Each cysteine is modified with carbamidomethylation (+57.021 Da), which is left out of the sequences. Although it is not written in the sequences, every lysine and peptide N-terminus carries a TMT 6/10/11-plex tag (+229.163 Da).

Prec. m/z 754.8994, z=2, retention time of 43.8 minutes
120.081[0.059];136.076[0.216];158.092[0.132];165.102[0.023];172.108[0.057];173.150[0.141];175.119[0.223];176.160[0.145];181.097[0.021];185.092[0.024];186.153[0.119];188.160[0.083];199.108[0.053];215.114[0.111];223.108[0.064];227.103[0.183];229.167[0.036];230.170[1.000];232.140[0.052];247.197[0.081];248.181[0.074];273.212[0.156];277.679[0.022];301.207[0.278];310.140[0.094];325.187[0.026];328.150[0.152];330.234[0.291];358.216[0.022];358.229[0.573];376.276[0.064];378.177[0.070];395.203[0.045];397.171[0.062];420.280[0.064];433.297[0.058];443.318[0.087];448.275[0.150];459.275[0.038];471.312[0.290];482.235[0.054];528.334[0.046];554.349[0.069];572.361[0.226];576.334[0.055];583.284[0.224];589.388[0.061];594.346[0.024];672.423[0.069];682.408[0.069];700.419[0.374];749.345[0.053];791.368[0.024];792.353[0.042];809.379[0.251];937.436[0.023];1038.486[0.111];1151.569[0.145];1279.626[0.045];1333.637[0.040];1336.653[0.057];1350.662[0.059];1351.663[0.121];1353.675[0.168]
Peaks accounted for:
y(1) +R	175.12
y(2) +G	232.14
y(3) +Y	395.20
y(4) +S	482.24
y(5) +T	583.28
y(7) +PE	809.38
y(8) +Q	937.44
y(9) +T	1038.49
y(10) +L	1151.57
b(1) +Q	358.23
b(2) +L	471.31
b(3) +T	572.36
b(4) +Q	700.42
y(1)-NH3	158.09
y(2)-NH3	215.11
y(3)-NH3	378.18
y(7)-H2O	791.37
y(7)-NH3	792.35
b(3)-H2O	554.35
b(4)-H2O	682.41
a(1)	330.23
a(2)	443.32
a(4)	672.42
PE-CO internal	199.11
PE internal	227.10
PET-H2O internal	310.14
PET internal	328.15
imm(Y)	136.08
intact tag	230.17
Candidate: QLTQPETSYGR
Estimated probability: 0.99
PTMs: only the fixed ones | Matched intensity: 67% | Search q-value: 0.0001

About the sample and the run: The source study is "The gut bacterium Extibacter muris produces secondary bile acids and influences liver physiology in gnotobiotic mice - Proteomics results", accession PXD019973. Sample from Mus musculus. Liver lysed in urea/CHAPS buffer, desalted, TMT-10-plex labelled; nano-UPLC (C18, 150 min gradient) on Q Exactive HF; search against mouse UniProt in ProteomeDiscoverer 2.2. Sample conditions: material: liver. Enzyme: trypsin. Run on Q Exactive HF.